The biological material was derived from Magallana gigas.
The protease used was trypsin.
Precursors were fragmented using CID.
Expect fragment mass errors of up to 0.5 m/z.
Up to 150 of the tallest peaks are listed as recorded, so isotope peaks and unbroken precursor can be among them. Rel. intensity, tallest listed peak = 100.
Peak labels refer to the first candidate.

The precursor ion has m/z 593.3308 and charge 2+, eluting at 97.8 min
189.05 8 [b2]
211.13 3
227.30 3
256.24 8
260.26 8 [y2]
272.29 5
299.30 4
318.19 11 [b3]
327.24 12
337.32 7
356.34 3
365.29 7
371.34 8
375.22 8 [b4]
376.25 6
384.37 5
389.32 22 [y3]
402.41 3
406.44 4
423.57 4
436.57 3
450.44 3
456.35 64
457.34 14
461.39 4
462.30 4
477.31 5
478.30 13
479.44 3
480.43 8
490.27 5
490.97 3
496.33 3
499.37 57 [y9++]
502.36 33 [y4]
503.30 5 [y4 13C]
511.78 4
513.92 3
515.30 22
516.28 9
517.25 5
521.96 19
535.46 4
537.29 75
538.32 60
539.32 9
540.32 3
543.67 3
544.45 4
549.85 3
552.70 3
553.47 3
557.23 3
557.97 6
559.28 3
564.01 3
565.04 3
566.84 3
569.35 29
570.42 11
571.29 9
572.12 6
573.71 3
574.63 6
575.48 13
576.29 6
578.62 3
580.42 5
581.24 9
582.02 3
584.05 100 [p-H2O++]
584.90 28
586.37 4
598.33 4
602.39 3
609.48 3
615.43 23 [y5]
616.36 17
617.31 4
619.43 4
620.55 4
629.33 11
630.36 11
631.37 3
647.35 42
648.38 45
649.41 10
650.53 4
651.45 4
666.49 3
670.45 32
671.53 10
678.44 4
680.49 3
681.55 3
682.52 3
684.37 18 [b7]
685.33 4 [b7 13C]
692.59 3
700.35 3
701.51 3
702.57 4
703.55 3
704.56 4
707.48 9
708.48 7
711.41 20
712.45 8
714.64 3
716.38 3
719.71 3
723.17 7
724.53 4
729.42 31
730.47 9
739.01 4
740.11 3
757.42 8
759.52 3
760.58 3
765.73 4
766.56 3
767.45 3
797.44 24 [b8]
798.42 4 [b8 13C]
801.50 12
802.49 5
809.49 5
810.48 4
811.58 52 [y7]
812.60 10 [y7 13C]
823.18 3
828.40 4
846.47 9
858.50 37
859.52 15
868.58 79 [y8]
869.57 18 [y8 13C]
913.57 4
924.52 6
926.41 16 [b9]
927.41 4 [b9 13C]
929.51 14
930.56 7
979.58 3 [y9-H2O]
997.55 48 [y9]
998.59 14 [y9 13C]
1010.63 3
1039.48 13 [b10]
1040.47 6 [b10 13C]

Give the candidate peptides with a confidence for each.
GMEGPVLLEIK [almost certain, 99%]